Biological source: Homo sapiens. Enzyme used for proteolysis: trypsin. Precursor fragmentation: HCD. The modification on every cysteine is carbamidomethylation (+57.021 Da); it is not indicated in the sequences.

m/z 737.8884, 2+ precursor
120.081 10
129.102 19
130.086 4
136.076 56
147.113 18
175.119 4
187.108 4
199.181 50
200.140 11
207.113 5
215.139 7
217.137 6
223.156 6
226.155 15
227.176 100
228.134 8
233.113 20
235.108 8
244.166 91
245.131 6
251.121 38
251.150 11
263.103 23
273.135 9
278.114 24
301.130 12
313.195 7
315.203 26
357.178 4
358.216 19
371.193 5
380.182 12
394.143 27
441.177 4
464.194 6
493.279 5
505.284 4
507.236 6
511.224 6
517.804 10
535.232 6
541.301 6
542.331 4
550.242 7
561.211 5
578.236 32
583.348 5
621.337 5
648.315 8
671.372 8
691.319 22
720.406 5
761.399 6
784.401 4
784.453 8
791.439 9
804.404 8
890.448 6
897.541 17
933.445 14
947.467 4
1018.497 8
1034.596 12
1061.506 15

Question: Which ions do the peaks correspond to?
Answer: y1 147.113, y2 244.166, y3 315.203, y5 542.331, y6 671.372, y7 784.453, y8 897.541, y9 1034.596, y9²⁺ 517.804, b2 278.114, b3 441.177, b4 578.236, b5 691.319, b6 804.404, b7 933.445, b8 1061.506, y1-H2O 129.102, y1-NH3 130.086, y2-H2O 226.155, a4 550.242, internal-LL-CO 199.181, internal-QV-CO 200.140, internal-HL-CO 223.156, internal-LL 227.176, internal-QV 228.134, internal-HL 251.150, internal-YH-CO 273.135, internal-YH 301.130, internal-EQV 357.178, internal-LEQ 371.193, internal-YYH 464.194, internal-HLLE 493.279, Imm-Y 136.076

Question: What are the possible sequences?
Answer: (+43.01)-AYYHLLEQVAPK 99%